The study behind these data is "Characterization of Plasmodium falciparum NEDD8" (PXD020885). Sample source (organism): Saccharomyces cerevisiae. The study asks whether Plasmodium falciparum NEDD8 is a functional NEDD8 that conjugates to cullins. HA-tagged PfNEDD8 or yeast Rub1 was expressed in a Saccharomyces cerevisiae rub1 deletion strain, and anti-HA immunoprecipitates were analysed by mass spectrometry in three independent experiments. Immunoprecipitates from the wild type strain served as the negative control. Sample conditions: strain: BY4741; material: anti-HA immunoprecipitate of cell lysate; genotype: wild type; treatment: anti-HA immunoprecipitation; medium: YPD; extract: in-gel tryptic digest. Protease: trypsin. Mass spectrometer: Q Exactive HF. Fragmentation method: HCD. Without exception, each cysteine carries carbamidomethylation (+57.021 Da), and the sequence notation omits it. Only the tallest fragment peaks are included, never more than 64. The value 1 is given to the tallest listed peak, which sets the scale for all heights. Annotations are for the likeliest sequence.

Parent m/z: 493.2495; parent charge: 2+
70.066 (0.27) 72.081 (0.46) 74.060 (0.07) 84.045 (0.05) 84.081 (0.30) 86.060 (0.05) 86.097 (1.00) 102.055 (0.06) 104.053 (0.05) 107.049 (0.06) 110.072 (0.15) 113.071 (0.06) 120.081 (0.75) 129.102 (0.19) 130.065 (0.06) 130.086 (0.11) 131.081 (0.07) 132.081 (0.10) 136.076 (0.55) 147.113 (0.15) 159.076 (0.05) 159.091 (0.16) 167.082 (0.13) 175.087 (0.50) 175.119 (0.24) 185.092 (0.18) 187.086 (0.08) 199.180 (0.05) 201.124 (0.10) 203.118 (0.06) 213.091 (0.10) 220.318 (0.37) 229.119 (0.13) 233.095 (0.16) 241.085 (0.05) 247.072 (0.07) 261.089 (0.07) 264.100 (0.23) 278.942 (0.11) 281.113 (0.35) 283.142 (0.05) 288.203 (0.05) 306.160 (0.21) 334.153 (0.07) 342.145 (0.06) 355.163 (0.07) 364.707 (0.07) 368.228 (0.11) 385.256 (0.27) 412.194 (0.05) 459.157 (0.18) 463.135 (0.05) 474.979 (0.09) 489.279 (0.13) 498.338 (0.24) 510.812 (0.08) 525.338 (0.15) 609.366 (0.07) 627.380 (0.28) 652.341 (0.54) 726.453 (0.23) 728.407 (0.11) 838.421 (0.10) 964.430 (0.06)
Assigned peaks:
86.097 → immonium L/I
120.081 → immonium F
136.076 → immonium Y
159.091 → immonium W
175.119 → y1
288.203 → y2
306.160 → a2
334.153 → b2
489.279 → y4
652.341 → y5
838.421 → y6
ID: FWYNSIR [near certain, 99%]
PTMs: none; Monoisotopic mass: 984.4818 Da; Share of listed intensity explained: 34%; Bonds covered: 5 of 6; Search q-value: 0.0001; Taxon: Saccharomyces cerevisiae